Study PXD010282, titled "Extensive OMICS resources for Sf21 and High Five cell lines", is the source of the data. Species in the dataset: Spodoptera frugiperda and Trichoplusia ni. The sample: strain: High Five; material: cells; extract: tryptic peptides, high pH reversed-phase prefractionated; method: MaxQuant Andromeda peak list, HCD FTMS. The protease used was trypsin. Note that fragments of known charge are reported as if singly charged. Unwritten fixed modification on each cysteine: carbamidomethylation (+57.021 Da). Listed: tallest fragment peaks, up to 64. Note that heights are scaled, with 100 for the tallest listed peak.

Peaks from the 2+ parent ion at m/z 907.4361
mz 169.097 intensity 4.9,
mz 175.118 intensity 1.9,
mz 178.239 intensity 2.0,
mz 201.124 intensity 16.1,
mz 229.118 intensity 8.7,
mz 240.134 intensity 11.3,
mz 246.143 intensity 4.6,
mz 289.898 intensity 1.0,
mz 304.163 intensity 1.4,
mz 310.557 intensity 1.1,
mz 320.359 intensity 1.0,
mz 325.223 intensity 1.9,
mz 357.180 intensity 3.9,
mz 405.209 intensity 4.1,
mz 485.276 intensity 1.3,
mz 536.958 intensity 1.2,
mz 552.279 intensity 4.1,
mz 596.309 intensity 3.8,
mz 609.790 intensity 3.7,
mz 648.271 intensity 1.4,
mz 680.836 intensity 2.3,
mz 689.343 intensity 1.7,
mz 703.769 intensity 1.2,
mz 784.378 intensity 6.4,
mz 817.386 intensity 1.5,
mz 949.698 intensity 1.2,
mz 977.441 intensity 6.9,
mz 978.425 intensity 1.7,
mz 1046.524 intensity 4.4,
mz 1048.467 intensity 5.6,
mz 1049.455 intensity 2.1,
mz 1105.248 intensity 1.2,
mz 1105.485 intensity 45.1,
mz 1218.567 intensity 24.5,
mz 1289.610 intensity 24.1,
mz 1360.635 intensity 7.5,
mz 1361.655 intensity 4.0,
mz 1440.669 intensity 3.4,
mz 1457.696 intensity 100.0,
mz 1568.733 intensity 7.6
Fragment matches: 169.10 PA internal, 175.12 y1+, 201.12 a2+, 229.12 b2+, 240.13 PAA internal, 304.16 y2+, 357.18 b3+, 405.21 y3+, 552.28 y4+, 596.31 b6+, 609.79 y10++, 680.84 y12++, 689.34 y5+, 784.38 y14-H2O++, 817.39 y6+, 977.44 y7+, 1048.47 y8+, 1105.49 y9+, 1218.57 y10+, 1289.61 y11+, 1360.64 y12+, 1440.67 y13-NH3+, 1457.70 y13+, 1568.73 y14-NH3+
Potential peptides: {"DLQPAALGACQHFTER": "high, 99%"}
Mods: only the fixed ones
Monoisotopic mass: 1812.8577 Da
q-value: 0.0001
Observed mass: 1812.858 Da